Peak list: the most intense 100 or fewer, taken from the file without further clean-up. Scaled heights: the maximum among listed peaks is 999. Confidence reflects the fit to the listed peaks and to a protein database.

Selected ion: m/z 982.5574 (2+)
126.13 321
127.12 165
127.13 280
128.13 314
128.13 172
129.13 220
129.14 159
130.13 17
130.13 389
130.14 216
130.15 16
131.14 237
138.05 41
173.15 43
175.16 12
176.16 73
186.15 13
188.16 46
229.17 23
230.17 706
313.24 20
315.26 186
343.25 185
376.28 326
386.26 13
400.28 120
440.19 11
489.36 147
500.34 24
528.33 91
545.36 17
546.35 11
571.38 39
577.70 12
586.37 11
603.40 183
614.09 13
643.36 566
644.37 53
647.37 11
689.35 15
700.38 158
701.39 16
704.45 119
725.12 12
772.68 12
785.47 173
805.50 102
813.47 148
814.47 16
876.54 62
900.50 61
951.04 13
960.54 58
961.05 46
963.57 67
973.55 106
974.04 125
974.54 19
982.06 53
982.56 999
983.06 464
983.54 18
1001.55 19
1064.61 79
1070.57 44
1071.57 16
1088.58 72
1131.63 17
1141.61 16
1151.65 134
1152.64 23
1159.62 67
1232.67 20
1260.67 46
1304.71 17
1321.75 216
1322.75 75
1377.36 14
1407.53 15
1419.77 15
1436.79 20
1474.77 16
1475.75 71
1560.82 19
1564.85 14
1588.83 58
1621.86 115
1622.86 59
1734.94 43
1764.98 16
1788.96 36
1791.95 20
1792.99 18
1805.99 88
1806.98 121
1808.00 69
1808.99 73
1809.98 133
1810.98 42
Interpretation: [+229.1629]-IGQDGISTSATTNLK[+229.1629], probability 99%
Formula: C78[13C]8H148N20[15N]2O29; Monoisotopic mass: 1963.0992 Da; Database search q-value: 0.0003; Organism: Homo sapiens; Stretches of unproven order: none
Annotation:
- reporter ion, 126.13
- reporter ion, 127.12
- reporter ion, 127.13
- reporter ion, 128.13
- reporter ion, 128.13
- reporter ion, 129.13
- reporter ion, 129.14
- reporter ion, 130.13
- reporter ion, 130.13
- reporter ion, 130.14
- reporter ion, 130.15
- reporter ion, 131.14
- intact tag, 230.17
- a1, 315.26
- b1, 343.25
- y1, 376.28
- b2, 400.28
- y2, 489.36
- a3, 500.34
- b3, 528.33
- y3-NH3, 586.37
- y3, 603.40
- b4, 643.36
- b4 isotope, 644.37
- b5, 700.38
- b5 isotope, 701.39
- y4, 704.45
- a6, 785.47
- y5, 805.50
- b6, 813.47
- b6 isotope, 814.47
- y6, 876.54
- b7, 900.50
- y7, 963.57
- prec-H2O++, 973.55
- prec++, 982.56
- prec++ isotope, 983.06
- b8, 1001.55
- y8, 1064.61
- b9-H2O, 1070.57
- b9-H2O isotope, 1071.57
- b9, 1088.58
- a10, 1131.63
- b10-H2O, 1141.61
- y9, 1151.65
- y9 isotope, 1152.64
- b10, 1159.62
- a11, 1232.67
- b11, 1260.67
- y11, 1321.75
- y11 isotope, 1322.75
- y12, 1436.79
- b13, 1475.75
- y13, 1564.85
- b14, 1588.83
- y14, 1621.86
- y14 isotope, 1622.86

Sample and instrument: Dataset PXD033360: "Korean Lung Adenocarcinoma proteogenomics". Organism of origin: Homo sapiens. Experimental condition: material: lung tissue; clinical group: never-smoker lung adenocarcinoma without EGFR or ALK alteration; extract: tryptic peptides, high-pH reversed-phase fraction, global proteome; fraction: 23. The sample was digested using trypsin. Setup: Q Exactive, HCD.